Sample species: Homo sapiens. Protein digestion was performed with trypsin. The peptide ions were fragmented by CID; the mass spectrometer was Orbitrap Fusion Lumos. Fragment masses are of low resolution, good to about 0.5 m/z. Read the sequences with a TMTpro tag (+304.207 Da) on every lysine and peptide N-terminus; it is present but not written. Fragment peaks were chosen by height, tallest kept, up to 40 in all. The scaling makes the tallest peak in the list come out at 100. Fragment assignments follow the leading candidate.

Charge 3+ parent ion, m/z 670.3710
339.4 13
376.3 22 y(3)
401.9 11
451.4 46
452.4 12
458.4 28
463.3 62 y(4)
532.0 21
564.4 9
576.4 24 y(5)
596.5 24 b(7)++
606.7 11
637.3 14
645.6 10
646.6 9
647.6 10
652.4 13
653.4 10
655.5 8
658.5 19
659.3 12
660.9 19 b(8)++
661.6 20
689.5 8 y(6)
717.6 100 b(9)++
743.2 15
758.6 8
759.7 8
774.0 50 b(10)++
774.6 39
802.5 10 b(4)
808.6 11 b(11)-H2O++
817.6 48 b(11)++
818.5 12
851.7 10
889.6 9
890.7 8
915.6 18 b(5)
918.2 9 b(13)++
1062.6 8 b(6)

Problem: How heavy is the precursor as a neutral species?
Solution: From (m/z − 1.00728) × 3 we get 2008.091 Da.

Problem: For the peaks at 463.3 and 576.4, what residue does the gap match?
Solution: They sit 113.1 apart, and that matches leucine or isoleucine (L/I) (residue mass 113.1).

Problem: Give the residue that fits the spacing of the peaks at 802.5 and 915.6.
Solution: Delta = 113.1; match: leucine or isoleucine (L/I) (residue mass 113.1).

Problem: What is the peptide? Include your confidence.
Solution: QIQQLFEEILSNSR [99%]

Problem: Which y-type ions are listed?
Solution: y3, y4, y5 and y6.

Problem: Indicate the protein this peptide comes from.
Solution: F-box only protein 33 (FBXO33, Q7Z6M2), residues 237 to 250.

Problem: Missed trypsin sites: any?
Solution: Missed cleavages: none.